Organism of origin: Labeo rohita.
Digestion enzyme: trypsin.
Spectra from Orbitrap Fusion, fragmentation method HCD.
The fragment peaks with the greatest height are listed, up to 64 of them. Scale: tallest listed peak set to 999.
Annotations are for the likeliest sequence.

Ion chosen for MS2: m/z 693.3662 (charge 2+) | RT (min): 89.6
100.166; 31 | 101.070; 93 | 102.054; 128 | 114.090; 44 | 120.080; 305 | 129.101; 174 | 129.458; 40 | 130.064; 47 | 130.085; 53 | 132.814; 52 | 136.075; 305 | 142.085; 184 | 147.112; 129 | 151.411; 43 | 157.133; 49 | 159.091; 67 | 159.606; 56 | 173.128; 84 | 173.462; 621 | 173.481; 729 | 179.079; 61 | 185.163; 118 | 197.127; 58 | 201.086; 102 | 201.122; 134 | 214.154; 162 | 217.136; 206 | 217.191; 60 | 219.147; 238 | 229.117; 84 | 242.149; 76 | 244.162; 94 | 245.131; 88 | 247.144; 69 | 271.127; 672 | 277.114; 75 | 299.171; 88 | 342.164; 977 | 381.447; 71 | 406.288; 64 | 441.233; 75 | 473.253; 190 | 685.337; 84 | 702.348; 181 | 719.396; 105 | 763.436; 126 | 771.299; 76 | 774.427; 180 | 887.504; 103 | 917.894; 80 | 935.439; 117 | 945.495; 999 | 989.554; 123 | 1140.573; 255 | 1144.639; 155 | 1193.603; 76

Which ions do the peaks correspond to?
{"y1+ +K": 147.112, "y2+ +P": 244.162, "y6+": 719.396, "y8+ +PE": 945.495, "y8++": 473.253, "b1+ +(+42.01)-V": 142.085, "b2+ +E": 271.127, "b3+ +A": 342.164, "b4+ +V": 441.233, "y1-H2O+": 129.101, "y1-NH3+": 130.085, "a1+": 114.090, "Q immonium": 101.070, "E immonium": 102.054, "F immonium": 120.080}

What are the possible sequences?
(+42.01)-VEAVPESIQFPK, secure, 99%

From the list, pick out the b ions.
b1, b2, b3 and b4.

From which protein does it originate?
isoleucine--tRNA ligase (ROHU_016585, A0A498NJ41), residues 2 to 13.

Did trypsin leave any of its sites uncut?
No.

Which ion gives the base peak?
That peak, m/z 945.495, is y8+: the last 8 residues (PESIQFPK), charge 1+.